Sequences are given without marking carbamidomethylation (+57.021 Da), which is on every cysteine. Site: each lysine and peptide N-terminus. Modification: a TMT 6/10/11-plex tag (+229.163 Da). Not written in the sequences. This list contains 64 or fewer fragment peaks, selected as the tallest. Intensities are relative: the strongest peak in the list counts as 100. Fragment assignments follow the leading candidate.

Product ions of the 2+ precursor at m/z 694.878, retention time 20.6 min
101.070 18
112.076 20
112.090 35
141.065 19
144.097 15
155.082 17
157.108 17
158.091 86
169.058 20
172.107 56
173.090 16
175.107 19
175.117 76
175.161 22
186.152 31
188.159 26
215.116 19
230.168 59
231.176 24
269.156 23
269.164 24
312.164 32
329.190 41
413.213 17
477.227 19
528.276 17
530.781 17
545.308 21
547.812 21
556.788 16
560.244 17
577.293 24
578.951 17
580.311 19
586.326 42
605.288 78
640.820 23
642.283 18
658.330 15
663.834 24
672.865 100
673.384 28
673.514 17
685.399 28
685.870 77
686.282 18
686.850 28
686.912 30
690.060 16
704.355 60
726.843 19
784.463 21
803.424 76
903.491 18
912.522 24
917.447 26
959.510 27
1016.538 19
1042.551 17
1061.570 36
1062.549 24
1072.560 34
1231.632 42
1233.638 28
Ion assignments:
- imm. Q, 101.070
- PG internal, 155.082
- y(1)-H2O, 157.108
- y(1)-NH3, 158.091
- y(1), 175.117
- intact tag, 230.168
- y(3)-NH3, 312.164
- y(3), 329.190
- y(4)-NH3, 413.213
- b(2), 477.227
- a(3), 577.293
- y(6), 586.326
- b(3), 605.288
- y(7), 685.399
- precursor-H2O++, 685.870
- b(4), 704.355
- y(8), 784.463
- b(5), 803.424
- y(9), 912.522
- b(7), 959.510
- b(8)-H2O, 1042.551
- y(10), 1072.560
Proposed peptide: SCQVVVGTPGR
Confidence: 0.99
Modified residues: only the fixed ones | Chemical formula: C55[13C]4H102N17[15N]O18S | Cleavages seen: 8 of 10

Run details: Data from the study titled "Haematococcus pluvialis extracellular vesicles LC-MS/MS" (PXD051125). The sample: organism: Haematococcus pluvialis; material: extracellular vesicles from culture medium; treatment: high light (350 µmol/m2/s) and sodium acetate (45 mM) stress; extract: exosome protein extraction kit, tryptic peptides; method: TMT labelling, HPLC fractionation, LC-MS/MS. Protease used: trypsin.